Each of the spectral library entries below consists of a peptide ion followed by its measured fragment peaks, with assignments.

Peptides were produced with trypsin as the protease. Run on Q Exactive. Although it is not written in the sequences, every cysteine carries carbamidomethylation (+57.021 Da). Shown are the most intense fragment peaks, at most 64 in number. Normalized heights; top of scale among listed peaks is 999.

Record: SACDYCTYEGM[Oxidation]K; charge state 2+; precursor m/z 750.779
115.087 35
116.017 52
116.071 37
129.103 291 y1-H2O
130.087 132 y1-NH3
133.044 999 C(cam) immonium
136.076 361 Y immonium
147.113 272 y1
157.062 35
157.134 127
158.093 131
159.077 267 b2
171.077 38
175.120 471
185.056 171
185.129 177
199.181 97
229.132 50
230.060 188
248.071 68
251.104 130
260.198 120
261.156 656
263.071 149
276.066 570
279.099 58
287.173 299 y3-CH4SO
294.149 85 y2
314.172 225
319.109 109 b3
321.157 169
342.203 123
347.104 118
348.114 36
350.137 97
351.172 291 y3
392.195 45
398.206 66
409.220 497
411.135 39
413.244 40
416.215 207 y4-CH4SO
420.226 48
425.153 37
434.135 36 b4
437.252 158
439.132 191
443.042 66
462.206 40 y4-H2O
480.216 129 y4
491.185 69
552.174 35
579.280 209 y5-CH4SO
680.328 169 y6-CH4SO
686.376 182
733.398 36
744.327 88 y6
822.350 37
840.360 352 y7-CH4SO
904.362 111 y7
1003.421 151 y8-CH4SO
1067.424 50 y8
1118.452 233 y9-CH4SO
1182.462 52 y9
Certainty: 99%